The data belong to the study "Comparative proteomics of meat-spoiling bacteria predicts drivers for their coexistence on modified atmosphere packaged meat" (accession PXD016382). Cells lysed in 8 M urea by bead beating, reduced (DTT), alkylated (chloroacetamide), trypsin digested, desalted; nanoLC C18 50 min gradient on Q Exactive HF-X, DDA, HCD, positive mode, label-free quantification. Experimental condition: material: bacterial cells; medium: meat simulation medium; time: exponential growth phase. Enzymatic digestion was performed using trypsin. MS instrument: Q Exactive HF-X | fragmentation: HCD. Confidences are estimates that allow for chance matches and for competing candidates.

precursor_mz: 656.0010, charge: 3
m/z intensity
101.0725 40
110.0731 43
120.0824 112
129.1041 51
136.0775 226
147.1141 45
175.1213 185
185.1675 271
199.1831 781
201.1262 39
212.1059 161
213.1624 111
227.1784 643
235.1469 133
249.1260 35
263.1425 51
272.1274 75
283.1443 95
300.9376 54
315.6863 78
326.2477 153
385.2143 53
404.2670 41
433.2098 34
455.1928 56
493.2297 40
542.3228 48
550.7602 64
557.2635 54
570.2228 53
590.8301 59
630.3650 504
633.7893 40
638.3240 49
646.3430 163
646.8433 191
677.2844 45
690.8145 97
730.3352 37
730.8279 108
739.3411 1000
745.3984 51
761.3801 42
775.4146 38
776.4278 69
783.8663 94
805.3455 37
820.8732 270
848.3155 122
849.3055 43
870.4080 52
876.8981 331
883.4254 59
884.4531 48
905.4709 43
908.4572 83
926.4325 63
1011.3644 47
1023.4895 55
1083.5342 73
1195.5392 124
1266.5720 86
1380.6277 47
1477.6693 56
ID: IIVYPNAGDDYDPETKR (prob. 0.99)
Mods: none; Molecular formula: C87H132N22O30; Monoisotopic mass: 1964.9480 Da; Error: +16.9 ppm; Bond coverage: 12 of 16; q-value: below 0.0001; Taxon: Leuconostoc gelidum; Order not fixed by the main ion series: G8-D9, P13-E14, T15-K16
Fragment matches: [(136.0775, "imm(Y)"), (175.1213, "y(1)"), (185.1675, "internal IV-CO"), (199.1831, "a(2)"), (212.1059, "internal PN"), (213.1624, "internal IV"), (227.1784, "b(2)"), (235.1469, "internal VY-CO"), (263.1425, "internal VY"), (283.1443, "internal PNA"), (315.6863, "y(5) 2+"), (326.2477, "b(3)"), (404.2670, "y(3)"), (455.1928, "internal PNAGD"), (570.2228, "internal PNAGDD"), (630.3650, "y(5)"), (633.7893, "y(11) 2+"), (690.8145, "y(12) 2+"), (730.3352, "y(13)-H2O 2+"), (730.8279, "y(13)-NH3 2+"), (739.3411, "y(13) 2+"), (745.3984, "y(6)"), (820.8732, "y(14) 2+"), (870.4080, "y(15) 2+"), (908.4572, "y(7)"), (1023.4895, "y(8)"), (1195.5392, "y(10)"), (1266.5720, "y(11)"), (1380.6277, "y(12)"), (1477.6693, "y(13)")]